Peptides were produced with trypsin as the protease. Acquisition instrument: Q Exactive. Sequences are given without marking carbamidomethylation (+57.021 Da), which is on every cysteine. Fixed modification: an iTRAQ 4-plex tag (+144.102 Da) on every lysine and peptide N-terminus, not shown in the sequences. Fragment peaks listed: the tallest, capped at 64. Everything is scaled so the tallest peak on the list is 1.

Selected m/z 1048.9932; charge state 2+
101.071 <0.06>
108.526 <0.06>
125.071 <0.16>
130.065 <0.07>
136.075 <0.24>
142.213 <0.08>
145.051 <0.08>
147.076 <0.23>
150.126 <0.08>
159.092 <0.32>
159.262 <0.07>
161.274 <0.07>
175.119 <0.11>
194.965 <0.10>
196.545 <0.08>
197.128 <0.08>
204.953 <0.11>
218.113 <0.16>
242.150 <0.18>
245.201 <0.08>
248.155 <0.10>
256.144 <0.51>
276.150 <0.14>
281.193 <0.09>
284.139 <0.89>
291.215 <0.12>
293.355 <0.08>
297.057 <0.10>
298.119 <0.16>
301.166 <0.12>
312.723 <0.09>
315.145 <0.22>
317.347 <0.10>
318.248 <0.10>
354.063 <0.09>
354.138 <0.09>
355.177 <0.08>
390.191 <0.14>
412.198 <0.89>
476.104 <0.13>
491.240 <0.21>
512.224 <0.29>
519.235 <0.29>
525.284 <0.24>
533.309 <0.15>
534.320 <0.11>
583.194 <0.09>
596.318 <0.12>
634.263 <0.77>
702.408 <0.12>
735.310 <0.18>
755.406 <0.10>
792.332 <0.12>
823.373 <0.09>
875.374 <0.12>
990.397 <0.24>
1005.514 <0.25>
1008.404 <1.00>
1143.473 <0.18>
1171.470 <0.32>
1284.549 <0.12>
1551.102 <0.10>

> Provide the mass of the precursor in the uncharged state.
Subtract 1.00728 from the m/z and multiply the result by 2: 2095.972 Da.

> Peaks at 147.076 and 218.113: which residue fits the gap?
The match is alanine (A): gap 71.037, residue mass 71.037.

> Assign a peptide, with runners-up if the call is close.
MNEDTGTDYLAPWQLAQ [firm, 99%]

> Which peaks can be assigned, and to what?
101.071 is imm Q | 136.075 is imm Y | 147.076 is y1 | 159.092 is imm W | 218.113 is y2 | 248.155 is a1 | 276.150 is b1 | 355.177 is int. APW | 390.191 is b2 | 412.198 is int. PWQ | 491.240 is a3 | 519.235 is b3 | 525.284 is int. PWQL | 596.318 is int. PWQLA | 634.263 is b4 | 735.310 is b5 | 792.332 is b6 | 875.374 is b7-H2O | 990.397 is b8-H2O | 1008.404 is b8 | 1143.473 is a9 | 1171.470 is b9 | 1284.549 is b10

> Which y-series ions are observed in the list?
y1 and y2.

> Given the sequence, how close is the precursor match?
The expected m/z is 1048.9894, making the error +3.6 ppm.

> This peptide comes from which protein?
Prostaglandin reductase 2 (Ptgr2, Q8VDQ1), residues 56 to 72.